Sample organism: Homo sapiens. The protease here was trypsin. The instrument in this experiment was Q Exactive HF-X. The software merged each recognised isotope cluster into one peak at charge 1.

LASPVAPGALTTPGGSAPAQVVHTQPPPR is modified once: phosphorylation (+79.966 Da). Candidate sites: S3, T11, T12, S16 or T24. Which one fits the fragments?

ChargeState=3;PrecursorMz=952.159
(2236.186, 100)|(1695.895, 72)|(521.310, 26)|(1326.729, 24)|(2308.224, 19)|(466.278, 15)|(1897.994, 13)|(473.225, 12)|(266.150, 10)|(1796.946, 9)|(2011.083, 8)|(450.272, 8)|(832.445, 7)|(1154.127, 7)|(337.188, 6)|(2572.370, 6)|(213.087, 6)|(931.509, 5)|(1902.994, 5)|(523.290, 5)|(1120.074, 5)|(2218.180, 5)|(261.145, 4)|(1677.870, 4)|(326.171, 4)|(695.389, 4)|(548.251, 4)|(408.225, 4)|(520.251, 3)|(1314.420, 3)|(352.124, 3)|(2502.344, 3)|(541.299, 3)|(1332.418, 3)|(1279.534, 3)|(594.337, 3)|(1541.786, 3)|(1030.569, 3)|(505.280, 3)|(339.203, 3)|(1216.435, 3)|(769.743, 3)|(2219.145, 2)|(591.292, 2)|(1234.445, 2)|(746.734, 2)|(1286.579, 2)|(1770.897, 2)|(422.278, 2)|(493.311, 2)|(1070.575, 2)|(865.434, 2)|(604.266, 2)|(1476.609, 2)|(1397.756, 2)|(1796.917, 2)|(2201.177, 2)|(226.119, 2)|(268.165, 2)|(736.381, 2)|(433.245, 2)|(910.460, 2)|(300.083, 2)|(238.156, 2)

Judged by y19 at 1897.994, y20 at 2011.083 and y23 at 2236.186, the fit is to S3 and not to T11. Putting the modification on S3 matches y18 at 1796.946, y19 at 1897.994 and y23 at 2236.186; putting it on T12 does not. The fragment evidence, y17 at 1695.895, y19 at 1897.994 and y23 at 2236.186, agrees with S3 but not with S16. The modification is located at S3, i.e. LAS(+79.97)PVAPGALTTPGGSAPAQVVHTQPPPR.

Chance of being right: 99%
What each peak is:
mz,ion
466.278,y4
594.337,y5
695.389,y6
832.445,y7
931.509,y8
1030.569,y9
1326.729,y12
1397.756,y13
1695.895,y17
1796.946,y18
1897.994,y19
2011.083,y20
2236.186,y23
1154.127,y24++
352.124,b3
548.251,b5
1677.870,y17-H2O
2218.180,y23-H2O
2219.145,y23-NH3
2572.370,y27-H3PO4
450.272,b5-H3PO4
521.310,b6-H3PO4
520.251,a5
226.119,int QP
268.165,int PVA
339.203,int PGAL
541.299,int PGALTT